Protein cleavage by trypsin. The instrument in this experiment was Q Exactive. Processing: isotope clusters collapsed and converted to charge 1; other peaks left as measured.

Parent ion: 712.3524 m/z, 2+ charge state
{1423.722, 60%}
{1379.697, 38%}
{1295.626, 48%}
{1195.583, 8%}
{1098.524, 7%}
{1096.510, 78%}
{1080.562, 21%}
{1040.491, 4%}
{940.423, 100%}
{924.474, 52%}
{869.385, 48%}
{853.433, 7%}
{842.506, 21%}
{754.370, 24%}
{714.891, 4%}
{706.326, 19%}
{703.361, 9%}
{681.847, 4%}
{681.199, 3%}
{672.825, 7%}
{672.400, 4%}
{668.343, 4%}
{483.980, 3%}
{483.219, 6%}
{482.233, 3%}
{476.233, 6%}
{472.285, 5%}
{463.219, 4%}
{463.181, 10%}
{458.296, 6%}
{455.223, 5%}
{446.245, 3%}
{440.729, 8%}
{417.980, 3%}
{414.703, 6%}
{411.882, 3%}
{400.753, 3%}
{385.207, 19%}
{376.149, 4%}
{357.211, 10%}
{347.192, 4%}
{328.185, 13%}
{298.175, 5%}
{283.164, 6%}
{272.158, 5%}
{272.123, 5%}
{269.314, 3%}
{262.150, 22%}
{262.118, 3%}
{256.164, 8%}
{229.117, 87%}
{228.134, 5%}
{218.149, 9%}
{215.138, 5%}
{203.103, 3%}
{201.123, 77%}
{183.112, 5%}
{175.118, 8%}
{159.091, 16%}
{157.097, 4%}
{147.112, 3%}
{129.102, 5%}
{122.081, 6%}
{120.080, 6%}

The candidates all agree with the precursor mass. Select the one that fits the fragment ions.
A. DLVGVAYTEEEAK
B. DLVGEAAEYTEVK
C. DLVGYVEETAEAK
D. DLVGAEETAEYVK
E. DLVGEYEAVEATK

Best fit: A
Matched b and y ions by option: 12 for A, 6 for B, 8 for C, 6 for D and 6 for E.

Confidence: 99%
Fragment annotation:
m/z 940.423: y8
m/z 229.117: b2
m/z 1096.510: y10
m/z 201.123: a2
m/z 869.385: y7
m/z 385.207: b4
m/z 706.326: y6
m/z 328.185: b3
m/z 357.211: a4
m/z 218.149: y2
m/z 1195.583: y11
m/z 256.164: internal VGV
m/z 476.233: y4
m/z 228.134: internal GVA
m/z 129.102: y1-18
m/z 347.192: y3
m/z 157.097: internal VG
m/z 147.112: y1